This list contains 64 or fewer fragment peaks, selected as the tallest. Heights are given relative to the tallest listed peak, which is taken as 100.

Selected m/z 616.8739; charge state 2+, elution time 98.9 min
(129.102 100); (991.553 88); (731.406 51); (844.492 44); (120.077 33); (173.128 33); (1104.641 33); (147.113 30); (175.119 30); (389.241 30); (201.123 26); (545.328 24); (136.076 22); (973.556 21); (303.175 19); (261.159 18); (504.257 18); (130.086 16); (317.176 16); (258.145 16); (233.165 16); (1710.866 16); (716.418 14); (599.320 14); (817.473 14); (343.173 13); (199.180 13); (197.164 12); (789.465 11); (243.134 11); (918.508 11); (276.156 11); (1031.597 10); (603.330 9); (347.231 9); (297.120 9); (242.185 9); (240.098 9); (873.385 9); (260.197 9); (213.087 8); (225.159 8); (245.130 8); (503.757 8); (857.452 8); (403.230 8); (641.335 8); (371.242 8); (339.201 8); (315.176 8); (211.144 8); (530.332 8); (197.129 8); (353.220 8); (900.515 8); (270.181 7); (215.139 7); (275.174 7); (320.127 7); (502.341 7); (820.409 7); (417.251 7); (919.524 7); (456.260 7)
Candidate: KLFLWGVLEK
P(correct): 0.99
Other contenders: none
Mods: none
Calculated mass: 1231.7329 Da
Mass error: +0.3 ppm
Backbone bonds with an ion: 7 of 9
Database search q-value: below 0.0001
Measured neutral mass: 1231.733 Da
Fragment matches:
y1-H2O	129.102
y1-NH3	130.086
y1	147.113
b2-NH3	225.159
b2	242.185
y2-H2O	258.145
internal GVL	270.181
y2	276.156
internal WGV	343.173
b3-H2O	371.242
y3	389.241
internal LWGV	456.260
b4	502.341
internal FLWG	504.257
y5	545.328
y6	731.406
b7	844.492
y8-H2O	973.556
y8	991.553
y9	1104.641

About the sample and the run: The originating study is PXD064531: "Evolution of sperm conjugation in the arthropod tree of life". Recorded for this sample: organism: Cuerna striata; material: spermatostyles (pooled from several males); extract: SDS-PAGE gel slice, in-gel tryptic digest; fraction: gel slice 2. Cleaved with trypsin. Measured on Orbitrap Fusion Lumos.